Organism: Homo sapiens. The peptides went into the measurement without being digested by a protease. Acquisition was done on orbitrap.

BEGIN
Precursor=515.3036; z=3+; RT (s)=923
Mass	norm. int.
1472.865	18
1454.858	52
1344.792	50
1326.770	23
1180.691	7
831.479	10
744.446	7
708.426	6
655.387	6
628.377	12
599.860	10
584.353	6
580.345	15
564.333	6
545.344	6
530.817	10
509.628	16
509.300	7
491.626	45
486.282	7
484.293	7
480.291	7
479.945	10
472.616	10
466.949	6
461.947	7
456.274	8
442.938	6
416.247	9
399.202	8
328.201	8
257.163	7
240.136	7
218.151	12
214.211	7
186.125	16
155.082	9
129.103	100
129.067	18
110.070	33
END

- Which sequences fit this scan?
  AGAGKVTKSAQKAQKA (very strong)

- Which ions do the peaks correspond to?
  b_2 129.07
internal GK 186.13
y_2 218.15
internal QK 257.16
y_3-H2O 328.20
y_8++ 416.25
y_9++ 480.29
b_6 484.29
y_15+++ 491.63
parent-H2O+++ 509.30
parent-NH3+++ 509.63
y_10++ 530.82
y_5 545.34
b_12++ 564.33
y_11++ 580.35
b_13++ 599.86
y_14++ 708.43
y_7 744.45
y_8 831.48
b_13-H2O 1180.69
b_14 1326.77
y_13 1344.79
b_15 1454.86
y_15 1472.87